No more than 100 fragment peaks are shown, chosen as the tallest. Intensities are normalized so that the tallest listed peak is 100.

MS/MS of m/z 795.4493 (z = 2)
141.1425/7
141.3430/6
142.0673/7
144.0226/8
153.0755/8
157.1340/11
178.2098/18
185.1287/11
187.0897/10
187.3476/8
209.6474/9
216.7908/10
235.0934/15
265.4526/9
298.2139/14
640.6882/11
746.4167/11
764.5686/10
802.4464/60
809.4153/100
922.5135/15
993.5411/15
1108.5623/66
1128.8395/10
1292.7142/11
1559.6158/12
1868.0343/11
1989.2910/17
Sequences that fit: {"ALLAIDALPYSSLSR": "90%"}
Mods: none
Formula: C72H120N18O22
Intensity explained: 46%
Bond coverage: 6 of 14
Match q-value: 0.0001
Precursor neutral mass: 1588.884 Da
Order not shown by the fragments: A1-L2, A4-I5, P9-R15
Labelled peaks:
  809.4153 y7
  922.5135 y8 +L
  993.5411 y9 +A
  1108.5623 y10 +D
  185.1287 b2 +AL
  298.2139 b3 +L
  157.1340 a2

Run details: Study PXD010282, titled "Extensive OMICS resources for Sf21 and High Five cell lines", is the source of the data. Species in the dataset: Spodoptera frugiperda and Trichoplusia ni. Recorded for this sample: strain: High Five; material: cells; extract: tryptic peptides, high pH reversed-phase prefractionated; method: MaxQuant Andromeda peak list, HCD FTMS. Digest: trypsin. Processing: isotope clusters collapsed and converted to charge 1; other peaks left as measured.